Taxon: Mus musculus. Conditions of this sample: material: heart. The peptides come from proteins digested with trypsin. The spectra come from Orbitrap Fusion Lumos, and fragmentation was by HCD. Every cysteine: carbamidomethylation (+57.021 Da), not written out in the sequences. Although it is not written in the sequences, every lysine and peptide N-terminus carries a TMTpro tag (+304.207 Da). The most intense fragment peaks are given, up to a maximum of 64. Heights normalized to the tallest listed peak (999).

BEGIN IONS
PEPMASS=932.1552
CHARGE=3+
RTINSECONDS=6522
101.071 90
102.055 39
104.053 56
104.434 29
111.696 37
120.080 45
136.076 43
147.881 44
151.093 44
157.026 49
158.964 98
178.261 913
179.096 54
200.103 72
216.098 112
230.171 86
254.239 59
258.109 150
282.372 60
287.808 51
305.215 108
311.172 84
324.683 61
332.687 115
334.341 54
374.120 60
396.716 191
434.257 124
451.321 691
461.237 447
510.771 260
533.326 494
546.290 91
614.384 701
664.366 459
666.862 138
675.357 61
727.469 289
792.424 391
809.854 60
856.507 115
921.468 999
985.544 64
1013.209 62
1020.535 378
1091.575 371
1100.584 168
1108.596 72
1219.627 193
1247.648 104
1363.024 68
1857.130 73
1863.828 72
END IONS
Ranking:
1. EVMQEVAQLSQFDEELYK - 99%
Mods: only the fixed ones; Chemical formula: C112[13C]14H198N24[15N]4O40S; Calculated mass: 2793.4392 Da; Precursor error: +1.6 ppm; Intensity explained: 65%; Bond coverage: 15 of 17; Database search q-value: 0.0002; From protein: Serine--tRNA ligase, cytoplasmic (Sars1, P26638); Observed mass: 2793.444 Da
Peak labels: 101.071 -> Q immonium | 102.055 -> E immonium | 104.053 -> M immonium | 120.080 -> F immonium | 136.076 -> Y immonium | 200.103 -> int. AQ | 216.098 -> int. SQ | 258.109 -> int. QE | 305.215 -> cleaved tag | 374.120 -> int. DEE | 434.257 -> b1 | 451.321 -> y1 | 533.326 -> b2 | 614.384 -> y2 | 664.366 -> b3 | 727.469 -> y3 | 792.424 -> b4 | 856.507 -> y4 | 921.468 -> b5 | 985.544 -> y5 | 1020.535 -> b6 | 1091.575 -> b7 | 1100.584 -> y6 | 1219.627 -> b8 | 1247.648 -> y7